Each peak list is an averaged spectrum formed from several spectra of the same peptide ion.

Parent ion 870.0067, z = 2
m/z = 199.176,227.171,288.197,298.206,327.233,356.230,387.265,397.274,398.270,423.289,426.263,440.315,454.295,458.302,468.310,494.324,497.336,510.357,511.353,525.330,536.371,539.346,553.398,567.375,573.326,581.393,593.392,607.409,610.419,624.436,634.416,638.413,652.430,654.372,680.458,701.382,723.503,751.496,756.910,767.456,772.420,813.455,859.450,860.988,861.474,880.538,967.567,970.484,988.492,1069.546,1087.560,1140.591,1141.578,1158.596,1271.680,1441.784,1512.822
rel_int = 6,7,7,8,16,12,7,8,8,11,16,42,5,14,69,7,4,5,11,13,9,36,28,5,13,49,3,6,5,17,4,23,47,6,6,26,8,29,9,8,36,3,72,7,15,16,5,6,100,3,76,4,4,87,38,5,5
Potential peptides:
* LLAGLLAVESAQDAVIR [99%]
Mods: none
Bond coverage: 14 of 16
Fragment annotation:
988.49  y9
1158.60  y11
1087.56  y10
859.45  y8
468.31  b5
581.39  b6
652.43  b7
440.32  a5
1271.68  y12
772.42  y7
751.50  b8
553.40  a6
701.38  y6
624.44  a7
880.54  b9
861.47  prec-NH3²⁺
458.30  y4
573.33  y5
756.91  y15²⁺
723.50  a8
298.21  b3
397.27  LLAV internal
860.99  prec-H2O²⁺
227.17  b2
288.20  y2
387.27  y3
970.48  y9-H2O
199.18  a2
967.57  b10
1441.78  y14
1512.82  y15
1141.58  y11-NH3
634.42  b7-H2O
1140.59  y11-H2O
1069.55  y10-H2O
813.46  y16²⁺

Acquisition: Sample organism: Zea mays. Tandem mass spectra were obtained by CID.